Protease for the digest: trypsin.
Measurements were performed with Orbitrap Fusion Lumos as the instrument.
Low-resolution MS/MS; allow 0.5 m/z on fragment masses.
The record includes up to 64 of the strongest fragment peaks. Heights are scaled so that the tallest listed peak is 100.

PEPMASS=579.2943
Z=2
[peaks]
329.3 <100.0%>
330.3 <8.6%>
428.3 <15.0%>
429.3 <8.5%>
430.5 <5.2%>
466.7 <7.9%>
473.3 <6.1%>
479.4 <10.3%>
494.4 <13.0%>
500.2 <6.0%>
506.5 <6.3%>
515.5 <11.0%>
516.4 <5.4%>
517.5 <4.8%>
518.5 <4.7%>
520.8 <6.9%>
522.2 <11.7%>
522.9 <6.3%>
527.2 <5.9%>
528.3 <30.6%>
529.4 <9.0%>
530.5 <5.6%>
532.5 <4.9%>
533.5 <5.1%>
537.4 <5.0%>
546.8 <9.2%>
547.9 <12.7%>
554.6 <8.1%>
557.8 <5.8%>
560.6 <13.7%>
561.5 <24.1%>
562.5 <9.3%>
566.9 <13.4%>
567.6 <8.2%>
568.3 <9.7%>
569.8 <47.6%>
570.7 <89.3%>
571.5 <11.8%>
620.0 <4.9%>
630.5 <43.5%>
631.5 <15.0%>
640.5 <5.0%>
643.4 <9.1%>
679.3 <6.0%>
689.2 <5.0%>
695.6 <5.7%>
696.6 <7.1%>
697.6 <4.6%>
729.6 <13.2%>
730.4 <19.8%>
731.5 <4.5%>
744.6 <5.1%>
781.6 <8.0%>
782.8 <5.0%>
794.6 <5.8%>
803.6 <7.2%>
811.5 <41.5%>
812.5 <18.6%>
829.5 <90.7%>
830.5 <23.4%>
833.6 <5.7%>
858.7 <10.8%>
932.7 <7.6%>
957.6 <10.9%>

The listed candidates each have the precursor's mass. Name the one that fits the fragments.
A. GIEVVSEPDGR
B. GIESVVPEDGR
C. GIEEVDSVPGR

C (GIEEVDSVPGR). Totals of matched b and y ions: 5 for A, 4 for B and 12 for C.

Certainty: firm, 99%
Matched peaks: {"y3+": 329.3, "y4+": 428.3, "b4+": 429.3, "y9++": 494.4, "y5+": 515.5, "b5+": 528.3, "b5+ iso1": 529.4, "parent-H2O++": 570.7, "y6+": 630.5, "y6+ iso1": 631.5, "b6+": 643.4, "y7+": 729.6, "b7+": 730.4, "b7+ iso1": 731.5, "b8-H2O+": 811.5, "b8-H2O+ iso1": 812.5, "b8+": 829.5, "b8+ iso1": 830.5, "y8+": 858.7}